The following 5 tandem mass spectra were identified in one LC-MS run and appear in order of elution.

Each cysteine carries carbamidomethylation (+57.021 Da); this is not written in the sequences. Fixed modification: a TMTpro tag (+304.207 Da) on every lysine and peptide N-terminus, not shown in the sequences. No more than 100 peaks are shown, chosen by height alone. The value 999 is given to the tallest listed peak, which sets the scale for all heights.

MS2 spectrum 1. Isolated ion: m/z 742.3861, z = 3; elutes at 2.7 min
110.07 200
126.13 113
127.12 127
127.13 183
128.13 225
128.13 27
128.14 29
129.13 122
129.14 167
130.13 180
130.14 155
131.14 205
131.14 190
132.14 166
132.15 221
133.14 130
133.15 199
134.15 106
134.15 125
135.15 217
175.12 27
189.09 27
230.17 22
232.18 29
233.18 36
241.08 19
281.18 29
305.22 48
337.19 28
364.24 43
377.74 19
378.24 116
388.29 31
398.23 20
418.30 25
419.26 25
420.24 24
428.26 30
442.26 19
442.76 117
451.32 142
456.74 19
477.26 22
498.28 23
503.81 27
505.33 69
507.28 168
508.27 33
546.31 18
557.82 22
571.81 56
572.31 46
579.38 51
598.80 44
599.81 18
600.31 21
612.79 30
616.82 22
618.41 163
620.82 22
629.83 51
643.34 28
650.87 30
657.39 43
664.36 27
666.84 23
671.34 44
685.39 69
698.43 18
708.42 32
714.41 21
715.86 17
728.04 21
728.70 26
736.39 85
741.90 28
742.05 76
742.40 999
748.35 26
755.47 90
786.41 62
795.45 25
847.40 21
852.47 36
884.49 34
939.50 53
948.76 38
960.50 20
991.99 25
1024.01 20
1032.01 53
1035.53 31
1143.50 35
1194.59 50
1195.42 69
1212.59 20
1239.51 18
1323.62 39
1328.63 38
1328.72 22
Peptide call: LSLHEEEGSSGSEQK
Certainty: very high, 99%
Lower-ranked matches: n/a
Mods: only the fixed ones; Chemical formula: C81[13C]14H155N21[15N]4O35; Monoisotopic mass: 2224.1469 Da
Identified fragments: 110.07 [immonium H], 126.13 [reporter], 127.12 [reporter], 127.13 [reporter], 128.13 [reporter], 128.13 [reporter], 128.14 [reporter], 129.13 [reporter], 129.14 [reporter], 130.13 [reporter], 130.14 [reporter], 131.14 [reporter], 131.14 [reporter], 132.14 [reporter], 132.15 [reporter], 133.14 [reporter], 133.15 [reporter], 134.15 [reporter], 134.15 [reporter], 135.15 [reporter], 305.22 [whole tag], 378.24 [b4 2+], 398.23 [y4 2+], 418.30 [b1], 442.76 [b5 2+], 451.32 [y1], 498.28 [b6-H2O 2+], 505.33 [b2], 507.28 [b6 2+], 571.81 [b7 2+], 572.31 [b7 2+ iso1], 579.38 [y2], 600.31 [b8 2+], 618.41 [b3], 671.34 [y10 2+], 708.42 [y3], 715.86 [b11 2+], 736.39 [parent-H2O 3+], 755.47 [b4], 795.45 [y4], 852.47 [y5], 939.50 [y6], 1194.59 [y9-H2O], 1212.59 [y9], 1323.62 [y10-H2O]

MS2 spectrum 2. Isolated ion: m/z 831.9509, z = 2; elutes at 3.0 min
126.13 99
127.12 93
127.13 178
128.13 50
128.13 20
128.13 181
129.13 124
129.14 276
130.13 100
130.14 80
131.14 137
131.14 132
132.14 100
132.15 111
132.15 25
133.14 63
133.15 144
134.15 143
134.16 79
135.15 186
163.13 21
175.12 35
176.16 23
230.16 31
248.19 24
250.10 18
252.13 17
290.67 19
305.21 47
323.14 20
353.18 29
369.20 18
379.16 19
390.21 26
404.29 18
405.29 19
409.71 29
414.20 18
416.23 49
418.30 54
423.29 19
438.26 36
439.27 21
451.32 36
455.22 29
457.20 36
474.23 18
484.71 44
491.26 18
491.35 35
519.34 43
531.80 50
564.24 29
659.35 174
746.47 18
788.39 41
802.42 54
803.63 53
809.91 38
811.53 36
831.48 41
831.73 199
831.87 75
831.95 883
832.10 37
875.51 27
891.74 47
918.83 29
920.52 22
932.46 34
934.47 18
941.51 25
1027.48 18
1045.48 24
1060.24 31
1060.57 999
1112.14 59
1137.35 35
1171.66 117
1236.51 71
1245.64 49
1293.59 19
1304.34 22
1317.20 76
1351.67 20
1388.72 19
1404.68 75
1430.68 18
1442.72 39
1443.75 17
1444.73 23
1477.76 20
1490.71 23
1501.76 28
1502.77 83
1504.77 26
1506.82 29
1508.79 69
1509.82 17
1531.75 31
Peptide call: LTVQEEPATTNR
Certainty: high, 90%
Lower-ranked matches: n/a
Mods: only the fixed ones; Chemical formula: C64[13C]7H120N18[15N]2O25; Monoisotopic mass: 1661.8909 Da
Identified fragments: 126.13 [reporter], 127.12 [reporter], 127.13 [reporter], 128.13 [reporter], 128.13 [reporter], 128.13 [reporter], 129.13 [reporter], 129.14 [reporter], 130.13 [reporter], 130.14 [reporter], 131.14 [reporter], 131.14 [reporter], 132.14 [reporter], 132.15 [reporter], 132.15 [reporter], 133.14 [reporter], 133.15 [reporter], 134.15 [reporter], 134.16 [reporter], 135.15 [reporter], 175.12 [y1], 305.21 [whole tag], 390.21 [y3], 418.30 [b1], 474.23 [y4-NH3], 491.26 [y4], 491.35 [a2], 519.34 [b2], 659.35 [y6], 746.47 [b4], 788.39 [y7], 831.95 [parent 2+], 875.51 [b5], 1027.48 [y9-H2O], 1045.48 [y9]

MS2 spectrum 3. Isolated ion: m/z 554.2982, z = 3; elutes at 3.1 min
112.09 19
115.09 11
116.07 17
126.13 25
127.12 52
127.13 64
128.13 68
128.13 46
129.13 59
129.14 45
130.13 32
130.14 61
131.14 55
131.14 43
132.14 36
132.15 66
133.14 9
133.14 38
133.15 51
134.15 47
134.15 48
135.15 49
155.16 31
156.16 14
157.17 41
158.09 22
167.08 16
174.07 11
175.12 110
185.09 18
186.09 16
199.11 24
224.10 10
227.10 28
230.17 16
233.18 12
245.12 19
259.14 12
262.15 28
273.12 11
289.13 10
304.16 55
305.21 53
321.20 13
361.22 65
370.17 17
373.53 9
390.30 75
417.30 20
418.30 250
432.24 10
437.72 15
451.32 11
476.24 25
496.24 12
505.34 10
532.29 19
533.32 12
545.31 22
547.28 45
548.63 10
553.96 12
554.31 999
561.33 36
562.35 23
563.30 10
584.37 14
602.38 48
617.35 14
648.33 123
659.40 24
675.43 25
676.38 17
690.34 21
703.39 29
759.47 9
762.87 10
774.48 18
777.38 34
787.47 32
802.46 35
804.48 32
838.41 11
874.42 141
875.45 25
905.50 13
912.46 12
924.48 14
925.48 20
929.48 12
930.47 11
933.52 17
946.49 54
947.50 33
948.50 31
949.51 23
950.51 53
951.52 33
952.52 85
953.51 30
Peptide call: IPSGQPETADVSR
Certainty: very high, 99%
Lower-ranked matches: n/a
Mods: only the fixed ones; Chemical formula: C64[13C]7H118N18[15N]2O25; Monoisotopic mass: 1659.8753 Da
Identified fragments: 112.09 [immonium R-NH3], 126.13 [reporter], 127.12 [reporter], 127.13 [reporter], 128.13 [reporter], 128.13 [reporter], 129.13 [reporter], 129.14 [reporter], 130.13 [reporter], 130.14 [reporter], 131.14 [reporter], 131.14 [reporter], 132.14 [reporter], 132.15 [reporter], 133.14 [reporter], 133.14 [reporter], 133.15 [reporter], 134.15 [reporter], 134.15 [reporter], 135.15 [reporter], 158.09 [y1-NH3], 167.08 [internal PS-H2O], 175.12 [y1], 185.09 [internal PS], 186.09 [internal GQ], 199.11 [internal PE-CO], 227.10 [internal PE], 245.12 [y2-NH3], 262.15 [y2], 273.12 [internal SGQ], 305.21 [whole tag], 361.22 [y3], 370.17 [internal PSGQ], 390.30 [a1], 418.30 [b1], 437.72 [y8 2+], 476.24 [y4], 547.28 [y5], 548.63 [parent-NH3 3+], 584.37 [b3-H2O], 602.38 [b3], 648.33 [y6], 659.40 [b4], 759.47 [a5], 777.38 [y7], 787.47 [b5], 874.42 [y8]

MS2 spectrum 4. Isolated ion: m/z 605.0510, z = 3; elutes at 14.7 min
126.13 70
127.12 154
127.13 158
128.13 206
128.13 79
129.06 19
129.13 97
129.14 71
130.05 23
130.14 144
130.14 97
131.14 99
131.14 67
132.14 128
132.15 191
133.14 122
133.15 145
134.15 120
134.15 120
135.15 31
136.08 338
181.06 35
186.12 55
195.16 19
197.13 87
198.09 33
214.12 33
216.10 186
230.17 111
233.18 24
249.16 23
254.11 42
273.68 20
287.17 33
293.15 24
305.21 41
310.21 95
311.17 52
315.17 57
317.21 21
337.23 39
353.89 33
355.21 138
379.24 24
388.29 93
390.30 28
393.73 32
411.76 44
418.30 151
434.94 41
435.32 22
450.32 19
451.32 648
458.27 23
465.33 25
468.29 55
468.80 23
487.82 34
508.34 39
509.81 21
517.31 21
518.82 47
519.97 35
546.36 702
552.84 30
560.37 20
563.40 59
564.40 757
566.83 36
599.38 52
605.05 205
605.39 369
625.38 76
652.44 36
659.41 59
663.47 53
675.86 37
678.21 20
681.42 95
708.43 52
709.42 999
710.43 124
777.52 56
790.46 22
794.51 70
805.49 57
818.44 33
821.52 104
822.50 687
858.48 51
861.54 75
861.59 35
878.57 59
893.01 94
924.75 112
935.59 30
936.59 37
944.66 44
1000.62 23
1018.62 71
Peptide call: LQYIITNVLK
Certainty: very high, 99%
Lower-ranked matches: n/a
Mods: only the fixed ones; Chemical formula: C73[13C]14H147N15[15N]4O21; Monoisotopic mass: 1812.1370 Da
Identified fragments: 126.13 [reporter], 127.12 [reporter], 127.13 [reporter], 128.13 [reporter], 128.13 [reporter], 129.13 [reporter], 129.14 [reporter], 130.14 [reporter], 130.14 [reporter], 131.14 [reporter], 131.14 [reporter], 132.14 [reporter], 132.15 [reporter], 133.14 [reporter], 133.15 [reporter], 134.15 [reporter], 134.15 [reporter], 135.15 [reporter], 136.08 [immonium Y], 186.12 [internal NV-CO], 198.09 [internal TN-H2O], 214.12 [internal NV], 216.10 [internal TN], 305.21 [whole tag], 315.17 [internal TNV], 390.30 [a1], 418.30 [b1], 451.32 [y1], 487.82 [y6-NH3 2+], 546.36 [b2], 564.40 [y2], 599.38 [parent-NH3 3+], 605.05 [parent 3+], 663.47 [y3], 681.42 [a3], 709.42 [b3], 710.43 [b3 iso1], 777.52 [y4], 794.51 [a4], 805.49 [b4-NH3], 822.50 [b4], 861.54 [y5-NH3], 878.57 [y5], 935.59 [b5], 1018.62 [b6-H2O]

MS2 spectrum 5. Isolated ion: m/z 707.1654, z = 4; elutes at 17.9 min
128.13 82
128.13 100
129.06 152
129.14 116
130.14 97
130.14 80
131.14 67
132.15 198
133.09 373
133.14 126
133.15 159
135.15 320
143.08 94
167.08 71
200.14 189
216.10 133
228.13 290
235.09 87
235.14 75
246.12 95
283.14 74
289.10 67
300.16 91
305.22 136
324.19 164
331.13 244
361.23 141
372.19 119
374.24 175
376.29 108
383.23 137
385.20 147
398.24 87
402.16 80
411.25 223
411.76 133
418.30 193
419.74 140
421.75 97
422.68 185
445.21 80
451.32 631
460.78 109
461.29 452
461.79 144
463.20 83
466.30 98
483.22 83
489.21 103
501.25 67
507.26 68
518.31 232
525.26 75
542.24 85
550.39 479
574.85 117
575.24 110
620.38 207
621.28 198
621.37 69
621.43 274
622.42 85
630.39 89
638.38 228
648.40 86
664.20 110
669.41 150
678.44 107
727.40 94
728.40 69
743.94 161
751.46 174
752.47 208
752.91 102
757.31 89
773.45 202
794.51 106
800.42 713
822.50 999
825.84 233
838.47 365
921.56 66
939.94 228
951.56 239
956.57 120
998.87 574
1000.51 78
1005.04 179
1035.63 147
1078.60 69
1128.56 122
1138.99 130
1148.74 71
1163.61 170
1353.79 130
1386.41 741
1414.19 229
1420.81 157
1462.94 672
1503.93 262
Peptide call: VFSLAVNLIAIDSQVLCGAVK
Certainty: very high, 99%
Lower-ranked matches: n/a
Mods: only the fixed ones; Chemical formula: C116[13C]14H219N27[15N]4O35S; Monoisotopic mass: 2824.6382 Da
Identified fragments: 128.13 [reporter], 128.13 [reporter], 129.14 [reporter], 130.14 [reporter], 130.14 [reporter], 131.14 [reporter], 132.15 [reporter], 133.14 [reporter], 133.15 [reporter], 135.15 [reporter], 228.13 [internal GAV], 289.10 [internal CGA], 300.16 [internal AID], 376.29 [a1], 419.74 [y5 2+], 451.32 [y1], 501.25 [internal QVLC], 550.39 [y2], 620.38 [b3-H2O], 621.43 [y3], 638.38 [b3], 678.44 [y4], 751.46 [b4], 794.51 [a5], 822.50 [b5], 838.47 [y5], 921.56 [b6], 951.56 [y6], 1035.63 [b7]

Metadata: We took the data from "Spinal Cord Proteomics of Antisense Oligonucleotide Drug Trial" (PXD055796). Origin (species): Homo sapiens. Experimental condition: run type: fraction series; material: spinal cord tissue; extract: high-pH reversed-phase peptide fraction; fraction: 57. Digestion protease: trypsin. Acquisition: HCD on Orbitrap Astral.